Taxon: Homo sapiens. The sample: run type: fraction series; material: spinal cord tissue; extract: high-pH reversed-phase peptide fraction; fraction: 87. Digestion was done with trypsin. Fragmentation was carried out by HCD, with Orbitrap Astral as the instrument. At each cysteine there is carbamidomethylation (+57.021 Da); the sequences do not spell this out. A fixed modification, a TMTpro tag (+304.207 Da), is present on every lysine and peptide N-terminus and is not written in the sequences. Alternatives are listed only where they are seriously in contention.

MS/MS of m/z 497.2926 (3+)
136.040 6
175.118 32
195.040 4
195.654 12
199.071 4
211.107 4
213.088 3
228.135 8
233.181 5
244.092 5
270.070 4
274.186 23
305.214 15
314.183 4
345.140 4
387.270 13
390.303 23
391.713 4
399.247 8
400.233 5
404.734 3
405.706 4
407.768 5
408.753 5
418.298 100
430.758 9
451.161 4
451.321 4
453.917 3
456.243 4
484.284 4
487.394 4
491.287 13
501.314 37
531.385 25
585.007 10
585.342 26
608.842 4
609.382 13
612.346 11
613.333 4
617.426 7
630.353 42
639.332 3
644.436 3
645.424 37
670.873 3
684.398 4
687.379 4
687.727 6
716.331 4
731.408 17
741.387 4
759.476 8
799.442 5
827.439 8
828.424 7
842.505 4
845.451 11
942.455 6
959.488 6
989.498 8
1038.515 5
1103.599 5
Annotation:
- 175.118: y1 +R
- 274.186: y2 +V
- 387.270: y3 +L
- 501.314: y4 +N
- 630.353: y5 +E
- 731.408: y6 +T
- 845.451: y7 +N
- 959.488: y8 +N
- 418.298: b1 +I
- 531.385: b2 +I
- 645.424: b3 +N
- 759.476: b4 +N
- 1103.599: b7 +TEN
- 484.284: y4-NH3
- 612.346: y5-H2O
- 613.333: y5-NH3
- 827.439: y7-H2O
- 828.424: y7-NH3
- 942.455: y8-NH3
- 842.505: b5-H2O
- 390.303: a1
- 617.426: a3
- 491.287: p-H2O+++
- 228.135: internal IN
- 244.092: internal EN
- 345.140: internal NTE
- 456.243: internal ENLV
- 305.214: tag ion
Interpretation: IINNTENLVR
Confidence: secure
Intensity explained: 70%
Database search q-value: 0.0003
Protein match: Phosphoserine aminotransferase (PSAT1, Q9Y617)
Residues: 52-61
Precursor neutral mass: 1488.856 Da
Residues the ladder does not order: none